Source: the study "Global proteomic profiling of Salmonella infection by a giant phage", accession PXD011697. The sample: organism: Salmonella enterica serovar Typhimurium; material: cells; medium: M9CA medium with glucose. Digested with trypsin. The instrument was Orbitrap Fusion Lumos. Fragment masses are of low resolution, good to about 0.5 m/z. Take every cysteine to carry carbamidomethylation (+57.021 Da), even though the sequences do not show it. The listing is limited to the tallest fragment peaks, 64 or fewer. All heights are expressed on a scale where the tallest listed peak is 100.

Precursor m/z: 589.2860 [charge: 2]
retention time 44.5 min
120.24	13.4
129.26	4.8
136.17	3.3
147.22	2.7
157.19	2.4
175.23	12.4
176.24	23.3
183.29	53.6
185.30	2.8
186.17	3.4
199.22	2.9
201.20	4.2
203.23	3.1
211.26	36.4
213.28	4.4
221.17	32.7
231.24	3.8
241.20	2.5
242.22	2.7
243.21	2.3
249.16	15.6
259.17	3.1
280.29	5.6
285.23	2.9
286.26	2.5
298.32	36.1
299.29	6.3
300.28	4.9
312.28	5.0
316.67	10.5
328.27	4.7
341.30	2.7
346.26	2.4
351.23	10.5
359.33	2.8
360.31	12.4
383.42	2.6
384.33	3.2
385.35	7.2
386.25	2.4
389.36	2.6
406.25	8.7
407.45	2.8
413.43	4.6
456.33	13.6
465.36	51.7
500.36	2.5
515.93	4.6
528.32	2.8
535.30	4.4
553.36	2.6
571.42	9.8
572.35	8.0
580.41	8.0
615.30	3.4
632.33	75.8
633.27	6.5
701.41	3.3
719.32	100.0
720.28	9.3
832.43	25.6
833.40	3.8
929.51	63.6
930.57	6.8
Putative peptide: FTPLSPEACR (confidence 0.99)
Modifications: only the fixed ones; Elemental formula: C51H80N14O16S; Error: -1.9 ppm; Intensity explained: 63%; Observed mass: 1176.557 Da; Residues whose order the peaks leave open: F1-T2, A8-C9
Explained peaks: [(175.23, "y1"), (406.25, "y3"), (535.30, "y4"), (632.33, "y5"), (316.67, "y5++"), (719.32, "y6"), (360.31, "y6++"), (832.43, "y7"), (929.51, "y8"), (465.36, "y8++"), (249.16, "b2"), (346.26, "b3"), (157.19, "y1-H2O"), (701.41, "y6-H2O"), (351.23, "y6-H2O++"), (456.33, "y8-H2O++"), (231.24, "b2-H2O"), (328.27, "b3-H2O"), (528.32, "b5-H2O"), (221.17, "a2"), (580.41, "p-H2O++"), (407.45, "y3 isotope"), (633.27, "y5 isotope"), (720.28, "y6 isotope"), (833.40, "y7 isotope"), (930.57, "y8 isotope")]